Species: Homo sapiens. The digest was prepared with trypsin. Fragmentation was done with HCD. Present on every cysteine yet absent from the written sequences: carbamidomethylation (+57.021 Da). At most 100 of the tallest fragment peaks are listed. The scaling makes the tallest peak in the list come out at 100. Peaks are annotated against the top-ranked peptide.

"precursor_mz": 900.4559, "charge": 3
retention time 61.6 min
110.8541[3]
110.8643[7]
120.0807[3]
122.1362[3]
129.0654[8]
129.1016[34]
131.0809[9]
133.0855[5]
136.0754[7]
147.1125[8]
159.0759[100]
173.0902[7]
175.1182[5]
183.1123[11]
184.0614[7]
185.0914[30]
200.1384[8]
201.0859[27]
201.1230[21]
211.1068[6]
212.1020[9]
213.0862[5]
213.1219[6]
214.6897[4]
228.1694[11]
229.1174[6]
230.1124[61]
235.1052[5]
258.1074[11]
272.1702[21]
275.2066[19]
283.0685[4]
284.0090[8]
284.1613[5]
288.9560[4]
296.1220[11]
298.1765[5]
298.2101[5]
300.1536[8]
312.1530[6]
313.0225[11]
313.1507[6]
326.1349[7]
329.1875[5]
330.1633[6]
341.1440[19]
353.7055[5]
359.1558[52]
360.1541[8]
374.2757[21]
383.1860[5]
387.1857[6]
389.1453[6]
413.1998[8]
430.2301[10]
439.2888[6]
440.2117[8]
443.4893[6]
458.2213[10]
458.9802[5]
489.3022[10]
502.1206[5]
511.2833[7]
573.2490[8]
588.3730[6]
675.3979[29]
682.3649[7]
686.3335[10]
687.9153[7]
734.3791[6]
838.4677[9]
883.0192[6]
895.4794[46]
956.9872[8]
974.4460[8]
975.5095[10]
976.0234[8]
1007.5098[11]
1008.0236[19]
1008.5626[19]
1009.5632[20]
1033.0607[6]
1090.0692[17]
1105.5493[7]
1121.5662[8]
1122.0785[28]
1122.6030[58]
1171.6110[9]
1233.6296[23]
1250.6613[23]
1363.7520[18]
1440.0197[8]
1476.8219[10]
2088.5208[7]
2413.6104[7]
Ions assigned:
129.0654  internal GA
129.1016  y1-H2O
131.0809  a2
136.0754  immonium Y
147.1125  y1
159.0759  b2
173.0902  internal AE-CO
201.0859  internal AE
201.1230  internal EV-CO
211.1068  internal EV-H2O
212.1020  b3-H2O
228.1694  internal VK
229.1174  internal EV
230.1124  b3
258.1074  internal GAE
275.2066  y2
300.1536  internal AEV
312.1530  internal DIT-H2O
330.1633  internal DIT
341.1440  b4-H2O
359.1558  b4
374.2757  y3
387.1857  internal DITG
430.2301  a5
440.2117  b5-H2O
458.2213  b5
489.3022  y4
573.2490  b6
588.3730  y5
675.3979  y6
686.3335  b7
838.4677  y7
895.4794  y8
956.9872  y17++
1007.5098  y18++
1008.5626  y9
1009.5632  y9 13C
1121.5662  y20++
1122.6030  y10
1233.6296  y11-NH3
1250.6613  y11
1363.7520  y12
1476.8219  y13
Peptide call: TGAEVDITGM(+15.99)TMLLQNLGYSVDVKK
Estimated probability: 0.50
Also possible: TGAEVDITGMTM(+15.99)LLQNLGYSVDVKK - 0.45
The doubt is over which residue is modified.
Source protein: Caspase-1 (CASP1, P29466); Location: 180-204; Species: Homo sapiens; Precursor neutral mass: 2698.346 Da